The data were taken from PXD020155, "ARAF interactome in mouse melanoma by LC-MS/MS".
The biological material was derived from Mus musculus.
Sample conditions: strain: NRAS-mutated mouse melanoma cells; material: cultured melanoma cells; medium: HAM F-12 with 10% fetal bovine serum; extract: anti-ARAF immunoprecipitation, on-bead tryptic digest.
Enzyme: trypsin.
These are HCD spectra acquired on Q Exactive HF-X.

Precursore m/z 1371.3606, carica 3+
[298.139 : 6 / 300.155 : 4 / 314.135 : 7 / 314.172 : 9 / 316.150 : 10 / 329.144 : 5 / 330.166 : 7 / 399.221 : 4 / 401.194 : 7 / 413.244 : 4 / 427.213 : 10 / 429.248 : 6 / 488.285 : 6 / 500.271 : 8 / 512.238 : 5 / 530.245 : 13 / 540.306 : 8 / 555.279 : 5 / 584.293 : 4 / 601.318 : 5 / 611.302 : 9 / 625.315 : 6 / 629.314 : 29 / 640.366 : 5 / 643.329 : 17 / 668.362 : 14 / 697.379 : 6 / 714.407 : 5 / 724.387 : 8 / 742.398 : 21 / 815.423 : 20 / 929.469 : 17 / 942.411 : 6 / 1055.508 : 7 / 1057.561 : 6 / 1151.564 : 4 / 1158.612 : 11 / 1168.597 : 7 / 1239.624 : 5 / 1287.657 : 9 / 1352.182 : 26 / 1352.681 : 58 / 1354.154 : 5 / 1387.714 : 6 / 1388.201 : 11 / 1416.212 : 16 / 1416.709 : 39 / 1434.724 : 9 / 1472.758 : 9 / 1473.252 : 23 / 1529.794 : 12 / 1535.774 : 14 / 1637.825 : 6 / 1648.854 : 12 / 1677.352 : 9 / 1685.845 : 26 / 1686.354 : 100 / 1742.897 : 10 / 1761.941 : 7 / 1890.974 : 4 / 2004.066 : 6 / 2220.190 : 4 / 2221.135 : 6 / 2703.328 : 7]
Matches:
1) VTDLAELPSEILGAPEAADTDLEILTFETKNPTELAER (99%)
Mods: none | Molecular formula: C180H291N43O66 | Precursor mass error: -3.3 ppm | Backbone bonds with an ion: 21 of 37 | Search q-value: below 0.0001 | Taxon: Mus musculus
Fragment assignments:
- y4, 488.285
- y7, 815.423
- y8, 929.469
- y9, 1057.561
- y10, 1158.612
- y11, 1287.657
- y12, 1434.724
- y13, 1535.774
- y14, 1648.854
- y15, 1761.941
- y16, 1890.974
- y17, 2004.066
- y24, 2703.328
- y24++, 1352.182
- y25++, 1387.714
- y26++, 1416.212
- y27++, 1472.758
- y31++, 1685.845
- b3, 316.150
- b5, 500.271
- b6, 629.314
- b7, 742.398
- b10, 1055.508
- b11, 1168.597
- y12-H2O, 1416.709
- y31-NH3++, 1677.352
- b3-H2O, 298.139
- b6-H2O, 611.302
- b7-H2O, 724.387
- a6, 601.318
- a7, 714.407
- int. DLA, 300.155
- int. PSE, 314.135
- int. LAE, 314.172
- int. TDL, 330.166
- int. PSEIL, 540.306
- y24++ iso1, 1352.681
- y27++ iso1, 1473.252
- y31++ iso1, 1686.354